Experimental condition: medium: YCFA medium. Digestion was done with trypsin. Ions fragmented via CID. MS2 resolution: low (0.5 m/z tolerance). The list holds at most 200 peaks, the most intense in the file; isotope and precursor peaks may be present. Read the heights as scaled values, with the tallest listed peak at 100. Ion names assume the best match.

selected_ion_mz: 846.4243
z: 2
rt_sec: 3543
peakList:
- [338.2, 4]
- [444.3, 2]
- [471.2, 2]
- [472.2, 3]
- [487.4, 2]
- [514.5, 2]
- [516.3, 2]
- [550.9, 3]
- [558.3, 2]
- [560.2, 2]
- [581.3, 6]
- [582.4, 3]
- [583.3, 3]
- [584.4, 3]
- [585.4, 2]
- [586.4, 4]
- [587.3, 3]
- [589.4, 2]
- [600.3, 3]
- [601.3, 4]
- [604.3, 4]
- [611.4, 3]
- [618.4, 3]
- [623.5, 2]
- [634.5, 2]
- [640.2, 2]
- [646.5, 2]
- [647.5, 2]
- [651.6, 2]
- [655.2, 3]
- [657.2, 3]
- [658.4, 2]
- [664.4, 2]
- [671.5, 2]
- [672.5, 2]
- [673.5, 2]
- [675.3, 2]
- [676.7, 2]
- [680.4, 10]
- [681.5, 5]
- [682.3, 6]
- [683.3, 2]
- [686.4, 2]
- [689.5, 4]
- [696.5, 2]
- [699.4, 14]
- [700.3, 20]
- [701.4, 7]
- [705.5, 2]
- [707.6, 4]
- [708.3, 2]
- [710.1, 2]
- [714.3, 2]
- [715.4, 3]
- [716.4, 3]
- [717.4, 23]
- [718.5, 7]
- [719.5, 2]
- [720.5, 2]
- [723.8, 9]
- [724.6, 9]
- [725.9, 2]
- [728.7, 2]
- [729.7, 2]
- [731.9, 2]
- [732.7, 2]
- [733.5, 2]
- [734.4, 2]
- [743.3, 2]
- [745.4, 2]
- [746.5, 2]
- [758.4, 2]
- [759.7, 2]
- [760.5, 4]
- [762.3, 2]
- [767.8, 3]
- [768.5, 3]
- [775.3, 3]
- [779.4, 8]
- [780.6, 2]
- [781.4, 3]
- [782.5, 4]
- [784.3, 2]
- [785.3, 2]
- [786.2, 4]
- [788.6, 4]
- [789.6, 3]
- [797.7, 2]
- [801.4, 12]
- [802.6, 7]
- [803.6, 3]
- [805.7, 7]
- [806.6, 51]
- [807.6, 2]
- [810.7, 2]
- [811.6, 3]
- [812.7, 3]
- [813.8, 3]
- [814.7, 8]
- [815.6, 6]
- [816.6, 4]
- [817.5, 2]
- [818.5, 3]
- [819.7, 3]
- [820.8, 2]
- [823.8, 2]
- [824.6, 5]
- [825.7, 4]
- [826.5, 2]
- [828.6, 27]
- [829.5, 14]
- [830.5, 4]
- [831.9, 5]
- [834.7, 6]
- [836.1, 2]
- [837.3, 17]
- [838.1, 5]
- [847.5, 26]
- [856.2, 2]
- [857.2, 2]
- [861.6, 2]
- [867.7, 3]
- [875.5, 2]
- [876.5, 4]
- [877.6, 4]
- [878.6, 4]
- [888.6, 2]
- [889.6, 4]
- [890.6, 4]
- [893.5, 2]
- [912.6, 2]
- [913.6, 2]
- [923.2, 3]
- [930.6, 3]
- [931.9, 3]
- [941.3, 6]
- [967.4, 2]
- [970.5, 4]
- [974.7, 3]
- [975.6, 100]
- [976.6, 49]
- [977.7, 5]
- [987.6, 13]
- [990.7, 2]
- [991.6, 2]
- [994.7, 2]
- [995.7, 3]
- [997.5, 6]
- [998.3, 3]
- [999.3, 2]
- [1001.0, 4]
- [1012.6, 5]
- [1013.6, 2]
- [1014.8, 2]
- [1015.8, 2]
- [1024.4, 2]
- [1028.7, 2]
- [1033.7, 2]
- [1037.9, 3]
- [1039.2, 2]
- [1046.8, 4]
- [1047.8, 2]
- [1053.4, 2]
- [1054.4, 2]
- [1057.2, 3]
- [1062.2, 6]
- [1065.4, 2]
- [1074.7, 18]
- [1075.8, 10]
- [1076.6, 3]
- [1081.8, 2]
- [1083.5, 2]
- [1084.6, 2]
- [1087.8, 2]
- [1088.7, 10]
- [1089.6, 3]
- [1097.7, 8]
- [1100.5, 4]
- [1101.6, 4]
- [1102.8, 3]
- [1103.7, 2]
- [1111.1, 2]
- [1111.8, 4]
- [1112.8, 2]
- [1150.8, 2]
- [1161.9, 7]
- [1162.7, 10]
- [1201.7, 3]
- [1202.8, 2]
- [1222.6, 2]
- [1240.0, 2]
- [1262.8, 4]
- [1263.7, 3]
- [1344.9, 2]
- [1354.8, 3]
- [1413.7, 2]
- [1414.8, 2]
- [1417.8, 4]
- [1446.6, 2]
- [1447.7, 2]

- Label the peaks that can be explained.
  y2 +YR 338.2 | y4 +QD 581.3 | y5 +V 680.4 | y6 +V 779.4 | y8 +PV 975.6 | y9 +V 1074.7 | y11 +GM 1262.8 | b5 487.4 | b6 +M 618.4 | b7 +V 717.4 | b8 +P 814.7 | b10 +VV 1012.6 | b11 +V 1111.8 | b13 +QD 1354.8 | b6-H2O 600.3 | b6-NH3 601.3 | b7-H2O 699.4 | b7-NH3 700.3 | precursor-H2O 2+ 837.3 | y4 M+1 582.4 | y5 M+1 681.5 | b7-NH3 M+1 701.4 | b7 M+1 718.5 | y8 M+1 976.6 | b10 M+1 1013.6 | y9 M+1 1075.8 | b11 M+1 1112.8 | y11 M+1 1263.7

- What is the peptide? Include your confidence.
  LDSNGMVPVVVQDYR
How sure: 99%

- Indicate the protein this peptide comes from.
  Histidine biosynthesis bifunctional protein HisIE (hisI, A0A1M5ZGB8, Butyrivibrio fibrisolvens), residues 259 to 273.

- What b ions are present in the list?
  b5, b6, b7, b8, b10, b11 and b13.

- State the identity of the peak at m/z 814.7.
  It is b8 at m/z 814.7: the first 8 residues (LDSNGMVP), charge 1+.

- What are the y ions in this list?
  y2, y4, y5, y6, y8, y9 and y11.